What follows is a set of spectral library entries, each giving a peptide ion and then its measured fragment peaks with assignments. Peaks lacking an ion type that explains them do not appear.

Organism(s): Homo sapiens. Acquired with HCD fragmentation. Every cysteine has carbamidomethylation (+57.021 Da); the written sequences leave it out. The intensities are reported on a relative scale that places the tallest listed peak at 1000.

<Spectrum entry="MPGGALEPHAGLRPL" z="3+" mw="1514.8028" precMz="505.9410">
<mz>102.0554 104.0533 110.0716 127.0868 155.0815 185.1287 186.0873 201.1059 207.1240 209.1035 212.1029 229.1002 229.1547 235.1192 242.1499 243.1338 283.1400 299.1712 368.2294 382.2320 385.2557 396.2240 430.7585 462.2610 486.2743 495.2802 525.2666 551.8193 555.3615 587.3456 615.8514 626.3983 632.3652 635.3562 644.3619 656.3068 692.8888 763.4585 860.5101 971.5447 989.5528 1102.6377</mz>
<intensity>52 665 280 148 128 35 93 96 68 31 126 45 115 152 64 58 293 79 90 221 37 117 632 589 68 35 226 40 305 55 126 452 40 35 556 33 304 135 1000 36 175 50</intensity>
<assignment>"E immonium" "M immonium" "H immonium" "internal PG-CO" "internal PG" "internal AL" "internal GGA" "a2" "internal PH-CO" "internal HA" "internal PGG" "b2" "y2" "internal PH" "internal GAL" "internal LE" "internal PGGA" "internal GGAL" "y3-NH3" "y7++" "y3" "internal PGGAL" "y8++" "y14+++" "y9-H2O++" "y9++" "internal PGGALE" "y10++" "y5" "y11++" "y12++" "y6" "internal PHAGLR" "y13-H2O++" "y13++" "b7" "y14++" "y7" "y8" "y9-H2O" "y9" "y10"</assignment>
</Spectrum>
Confidence in the match: high

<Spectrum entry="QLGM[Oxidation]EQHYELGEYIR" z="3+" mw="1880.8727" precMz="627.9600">
<mz>110.0713 136.0754 158.0921 175.1185 187.0708 205.0636 214.1543 224.1389 225.1224 242.1492 265.1163 271.1756 273.1332 282.1439 288.2018 293.1127 301.1279 334.1066 350.1323 377.1548 395.1659 411.6805 412.1767 429.1804 451.2649 493.2118 557.2363 557.7328 580.3079 590.2911 621.9601 637.3286 645.3140 645.8137 654.3154 685.2946 709.8356 718.8408 750.4120 788.8714 811.8685 820.8678 822.3561 823.3441 861.4446 879.4537 986.3936 1042.5179 1115.4504 1179.5773</mz>
<intensity>628 738 50 385 45 119 442 135 211 107 71 56 69 46 81 100 60 62 56 69 54 268 105 123 269 68 74 174 131 244 223 1000 88 105 42 155 160 70 703 315 49 251 112 63 74 654 53 609 84 156</intensity>
<assignment>"H immonium" "Y immonium" "y1-NH3" "y1" "internal GE" "internal GM[Oxidation]" "a2" "b2-H2O" "b2-NH3" "b2" "internal YE-CO" "a3" "internal HY-CO" "b3-NH3" "y2" "internal YE" "internal HY" "internal GM[Oxidation]E" "internal GEY" "internal EQH-H2O" "internal EQH" "b7-H2O++" "b7-NH3++" "b4-NH3" "y3" "b8-H2O++" "b5-H2O" "b9-H2O++" "y4" "y9++" "precursor-H2O+++" "y5" "y10-H2O++" "y10-NH3++" "y10++" "b6-H2O" "y11-H2O++" "y11++" "y6" "y13-CH4SO++" "y13-H2O++" "y13++" "b7-H2O" "b7-NH3" "y7-H2O" "y7" "b8-NH3" "y8" "b9-NH3" "y9"</assignment>
</Spectrum>
Confidence in the match: fairly high

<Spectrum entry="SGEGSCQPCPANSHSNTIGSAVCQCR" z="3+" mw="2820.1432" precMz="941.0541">
<mz>110.0707 133.0425 145.0602 175.1182 186.0876 187.0704 225.0983 230.0947 244.0924 248.0681 256.0910 258.0900 273.1161 274.0992 287.0793 289.0954 305.0890 313.1160 331.1218 370.1695 376.1288 400.1441 418.1530 433.1472 540.2220 560.1746 623.2381 688.2349 689.2238 706.2429 722.3046 788.8422 793.3396 880.3805 920.9058 929.9160 937.3927 1001.4286 1009.9313 1049.4457 1049.9501 1058.4576 1113.4917 1113.9734 1151.5233 1202.4810 1265.5720 1352.6055 1489.6650 1576.6874</mz>
<intensity>25 80 132 44 32 146 22 23 44 29 42 139 21 28 73 132 36 19 33 18 25 33 29 79 37 86 160 142 73 83 44 34 32 73 77 553 508 28 121 41 189 1000 70 285 85 25 79 160 43 44</intensity>
<assignment>"H immonium" "C(cam) immonium" "b2" "y1" "internal AN" "internal GE" "internal SH" "internal PC-CO" "internal GEG" "internal SC" "b3-H2O" "internal PC" "internal ANS" "b3" "internal GSC-H2O" "internal CQ" "internal GSC" "b4-H2O" "b4" "internal PANS" "internal SCQ" "b5-H2O" "b5" "internal GSCQ" "internal PCPAN" "b6-H2O" "y4" "b7-H2O" "b7-NH3" "b7" "y5" "y14++" "y6" "y7" "y17-H2O++" "y17++" "y8" "y18-NH3++" "y18++" "y19-H2O++" "y19-NH3++" "y19++" "y20-H2O++" "y20-NH3++" "y10" "y21++" "y11" "y12" "y13" "y14"</assignment>
</Spectrum>
Confidence in the match: high